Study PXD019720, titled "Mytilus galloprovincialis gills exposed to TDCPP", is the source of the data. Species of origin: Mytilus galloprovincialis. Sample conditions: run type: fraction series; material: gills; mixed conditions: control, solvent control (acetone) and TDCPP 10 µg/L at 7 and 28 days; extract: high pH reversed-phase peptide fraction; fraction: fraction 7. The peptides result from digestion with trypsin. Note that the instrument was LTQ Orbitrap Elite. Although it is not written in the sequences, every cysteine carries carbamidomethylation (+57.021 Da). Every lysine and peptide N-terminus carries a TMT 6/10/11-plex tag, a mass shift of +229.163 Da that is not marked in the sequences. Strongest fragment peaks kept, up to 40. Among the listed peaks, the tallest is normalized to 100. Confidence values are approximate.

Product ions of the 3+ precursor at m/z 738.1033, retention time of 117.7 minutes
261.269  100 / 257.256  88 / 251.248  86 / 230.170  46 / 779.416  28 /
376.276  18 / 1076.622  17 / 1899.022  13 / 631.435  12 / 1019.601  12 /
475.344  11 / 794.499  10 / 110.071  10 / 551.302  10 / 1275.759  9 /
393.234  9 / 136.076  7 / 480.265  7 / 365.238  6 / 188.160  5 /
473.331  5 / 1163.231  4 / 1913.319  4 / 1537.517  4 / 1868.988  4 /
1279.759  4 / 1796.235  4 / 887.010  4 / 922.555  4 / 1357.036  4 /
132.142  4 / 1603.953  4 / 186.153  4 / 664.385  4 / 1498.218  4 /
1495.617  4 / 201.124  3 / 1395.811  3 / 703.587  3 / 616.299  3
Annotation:
mz,ion
230.17,cleaved tag
779.42,b5
376.28,y1
1076.62,y9
631.44,y4
1019.60,y8
475.34,y2
794.50,y5
551.30,b3
393.23,b1
136.08,Imm-Y
480.27,b2
365.24,a1
922.56,y7
664.39,b4
Candidate sequences:
1) YSALDKGPGAYGVVK, 99%
Mods: only the fixed ones; Formula: C94[13C]12H169N20[15N]3O27; Monoisotopic mass: 2211.2872 Da; Error: +0.4 ppm; Intensity explained: 34%; Bonds covered: 12 of 14; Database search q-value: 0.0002; Precursor neutral mass: 2211.288 Da; Order not shown by the fragments: G9-A10, G12-V13